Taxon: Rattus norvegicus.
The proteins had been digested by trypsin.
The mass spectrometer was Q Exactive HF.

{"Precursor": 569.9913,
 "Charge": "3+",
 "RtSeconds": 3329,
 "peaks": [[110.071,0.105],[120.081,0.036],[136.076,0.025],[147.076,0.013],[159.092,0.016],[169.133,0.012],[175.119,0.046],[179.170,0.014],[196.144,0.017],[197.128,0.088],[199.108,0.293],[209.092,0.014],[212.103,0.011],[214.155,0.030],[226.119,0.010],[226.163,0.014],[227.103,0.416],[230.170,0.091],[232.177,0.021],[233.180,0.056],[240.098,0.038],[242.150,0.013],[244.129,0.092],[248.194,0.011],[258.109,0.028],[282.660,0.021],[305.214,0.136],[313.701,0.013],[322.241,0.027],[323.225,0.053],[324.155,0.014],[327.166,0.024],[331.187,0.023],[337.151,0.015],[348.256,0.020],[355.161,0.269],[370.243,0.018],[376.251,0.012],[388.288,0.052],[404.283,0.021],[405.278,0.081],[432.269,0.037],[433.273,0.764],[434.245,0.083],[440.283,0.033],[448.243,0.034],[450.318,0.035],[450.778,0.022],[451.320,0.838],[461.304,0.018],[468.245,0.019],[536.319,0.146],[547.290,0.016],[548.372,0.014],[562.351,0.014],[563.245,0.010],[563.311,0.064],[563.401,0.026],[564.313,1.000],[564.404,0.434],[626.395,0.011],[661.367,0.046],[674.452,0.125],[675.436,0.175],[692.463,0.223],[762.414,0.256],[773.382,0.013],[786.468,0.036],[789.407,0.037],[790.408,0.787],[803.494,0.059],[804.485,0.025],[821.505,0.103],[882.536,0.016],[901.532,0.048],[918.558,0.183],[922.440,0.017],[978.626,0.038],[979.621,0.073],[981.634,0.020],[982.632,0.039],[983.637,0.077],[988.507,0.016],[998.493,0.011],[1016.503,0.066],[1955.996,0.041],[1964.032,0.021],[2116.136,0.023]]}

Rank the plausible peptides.
[TMTpro]-QMPEPEQLK[TMTpro] 99%

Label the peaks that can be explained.
199.108 = internal-PE-CO; 209.092 = internal-PE-H2O; 214.155 = internal-QL-CO; 226.163 = y1 2+; 227.103 = internal-PE; 240.098 = internal-EQ-H2O; 242.150 = internal-QL; 258.109 = internal-EQ; 305.214 = intact tag; 324.155 = internal-PEP; 337.151 = internal-PEQ-H2O; 355.161 = internal-PEQ; 405.278 = a1; 433.273 = b1; 450.778 = y5-H2O 2+; 451.320 = y1; 468.245 = internal-PEQL; 536.319 = a2; 547.290 = b2-NH3; 564.313 = b2; 564.404 = y2; 661.367 = b3; 674.452 = y3-H2O; 675.436 = y3-NH3; 692.463 = y3; 762.414 = a4; 773.382 = b4-NH3; 790.408 = b4; 803.494 = y4-H2O; 804.485 = y4-NH3; 821.505 = y4; 901.532 = y5-NH3; 918.558 = y5; 988.507 = a6; 998.493 = b6-H2O; 1016.503 = b6

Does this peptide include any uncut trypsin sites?
There are none.

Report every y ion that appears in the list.
y1, y2, y3, y4 and y5.

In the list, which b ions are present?
b1, b2, b3, b4 and b6.